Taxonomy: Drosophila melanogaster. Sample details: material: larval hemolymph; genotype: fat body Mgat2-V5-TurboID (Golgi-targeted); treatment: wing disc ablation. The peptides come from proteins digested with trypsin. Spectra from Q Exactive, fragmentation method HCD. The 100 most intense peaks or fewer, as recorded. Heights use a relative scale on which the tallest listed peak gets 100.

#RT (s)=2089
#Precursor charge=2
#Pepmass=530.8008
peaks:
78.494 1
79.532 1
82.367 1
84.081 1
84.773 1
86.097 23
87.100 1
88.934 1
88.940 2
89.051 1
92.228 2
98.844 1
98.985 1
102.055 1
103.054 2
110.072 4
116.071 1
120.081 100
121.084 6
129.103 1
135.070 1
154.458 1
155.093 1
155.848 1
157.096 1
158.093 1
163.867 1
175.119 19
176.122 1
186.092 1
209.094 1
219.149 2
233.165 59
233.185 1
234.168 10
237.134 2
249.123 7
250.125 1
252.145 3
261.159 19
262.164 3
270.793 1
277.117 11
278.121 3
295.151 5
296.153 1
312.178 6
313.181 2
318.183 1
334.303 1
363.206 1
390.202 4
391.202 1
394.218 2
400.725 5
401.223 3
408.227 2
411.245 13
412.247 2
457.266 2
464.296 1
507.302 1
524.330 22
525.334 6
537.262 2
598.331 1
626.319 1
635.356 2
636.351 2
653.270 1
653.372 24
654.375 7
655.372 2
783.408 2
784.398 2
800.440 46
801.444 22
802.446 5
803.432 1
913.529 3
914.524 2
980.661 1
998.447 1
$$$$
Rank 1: FLFEIVHR (confidence 0.99)
Monoisotopic mass: 1059.5866 Da
Error: +0.5 ppm
Matched intensity: 91%
Bonds covered: 7 of 7
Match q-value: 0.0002
Annotated peaks: y1 = 175.119; y2 = 312.178; y3 = 411.245; y4 = 524.330; y5 = 653.372; y6 = 800.440; y6^2 = 400.725; y7 = 913.529; y7^2 = 457.266; b2 = 261.159; b3 = 408.227; y1-NH3 = 158.093; y2-NH3 = 295.151; y3-NH3 = 394.218; y4-NH3 = 507.302; y5-H2O = 635.356; y5-NH3 = 636.351; y5-H2O^2 = 318.183; y6-NH3 = 783.408; a2 = 233.165; internal VH = 237.134; internal FE-CO = 249.123; internal FE = 277.117; internal LFE = 390.202; imm(L/I) = 86.097; imm(E) = 102.055; imm(H) = 110.072; imm(F) = 120.081; imm(L/I) 13C = 87.100; imm(F) 13C = 121.084; y1 13C = 176.122; a2 13C = 234.168; internal FE-CO 13C = 250.125; b2 13C = 262.164; internal FE 13C = 278.121; y2-NH3 13C = 296.153; y2 13C = 313.181; internal LFE 13C = 391.202; y6^2 13C = 401.223; y3 13C = 412.247; y4 13C = 525.334; y5 13C = 654.375; y5 13C2 = 655.372; y6 13C = 801.444; y6 13C2 = 802.446